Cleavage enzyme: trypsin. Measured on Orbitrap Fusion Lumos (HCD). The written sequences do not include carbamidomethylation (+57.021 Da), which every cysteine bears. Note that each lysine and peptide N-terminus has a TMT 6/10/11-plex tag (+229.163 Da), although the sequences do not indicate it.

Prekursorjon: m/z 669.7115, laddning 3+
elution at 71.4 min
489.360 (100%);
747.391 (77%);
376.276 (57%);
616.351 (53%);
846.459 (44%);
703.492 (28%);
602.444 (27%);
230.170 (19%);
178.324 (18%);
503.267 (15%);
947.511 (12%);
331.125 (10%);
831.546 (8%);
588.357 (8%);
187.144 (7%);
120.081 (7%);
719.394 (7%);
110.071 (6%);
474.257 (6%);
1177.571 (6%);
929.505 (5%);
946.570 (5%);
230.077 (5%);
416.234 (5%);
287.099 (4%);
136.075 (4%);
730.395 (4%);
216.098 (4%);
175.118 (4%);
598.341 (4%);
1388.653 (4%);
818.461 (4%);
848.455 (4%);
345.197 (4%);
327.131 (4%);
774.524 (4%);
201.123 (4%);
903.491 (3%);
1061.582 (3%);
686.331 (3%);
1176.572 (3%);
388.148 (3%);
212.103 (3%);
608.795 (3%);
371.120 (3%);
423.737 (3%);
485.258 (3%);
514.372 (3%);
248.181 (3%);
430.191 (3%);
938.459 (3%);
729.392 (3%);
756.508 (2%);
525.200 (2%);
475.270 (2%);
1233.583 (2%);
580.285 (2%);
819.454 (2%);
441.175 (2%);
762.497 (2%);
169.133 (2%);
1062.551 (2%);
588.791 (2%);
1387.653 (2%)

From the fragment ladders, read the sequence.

Precursor m/z = 669.7115, charge = 3+, neutral mass = 2006.113 Da.

Start at 19.018 (water plus a proton) and follow the y series from the C-terminus:
y1 376.276: +357.258 = K(+229.16)
y2 489.360: +113.084 = L/I
y3 602.444: +113.084 = L/I
y4 703.492: +101.048 = T
y5 774.524: +71.032 = A
y6 831.546: +57.022 = G
y7 946.570: +115.024 = D
From the last y ion to the intact peptide (MH+): 1060.55 = an open gap

b ladder (N-terminus first), start = proton (1.007):
b1 345.197: +344.190 = D with the terminal +229.16
b2 416.234: +71.037 = A
b3 503.267: +87.033 = S
b4 616.351: +113.084 = L/I
b5 747.391: +131.040 = M
b6 846.459: +99.068 = V
b7 947.511: +101.052 = T
b9 1176.572: +229.061 = perhaps D + N (order unknown)

Across the two ladders, b 947.511 to the complement of y 946.570: 114.05 = N

matched_peptide = DASLMVTNDGATILK; calculated_mass = 2006.112 Da. Caveat: nothing in these steps tells L from I.

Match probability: 99%
What each peak is: 376.276 = y1 | 489.360 = y2 | 602.444 = y3 | 703.492 = y4 | 774.524 = y5 | 831.546 = y6 | 946.570 = y7 | 345.197 = b1 | 416.234 = b2 | 503.267 = b3 | 616.351 = b4 | 747.391 = b5 | 846.459 = b6 | 947.511 = b7 | 1176.572 = b9 | 485.258 = b3-H2O | 598.341 = b4-H2O | 929.505 = b7-H2O | 1388.653 = b12-NH3 | 475.270 = a3 | 588.357 = a4 | 719.394 = a5 | 818.461 = a6 | 201.123 = internal-SL | 216.098 = internal-TN | 230.077 = internal-ND | 287.099 = internal-NDG | 331.125 = internal-TND | 388.148 = internal-TNDG | 430.191 = internal-VTND | 230.170 = whole tag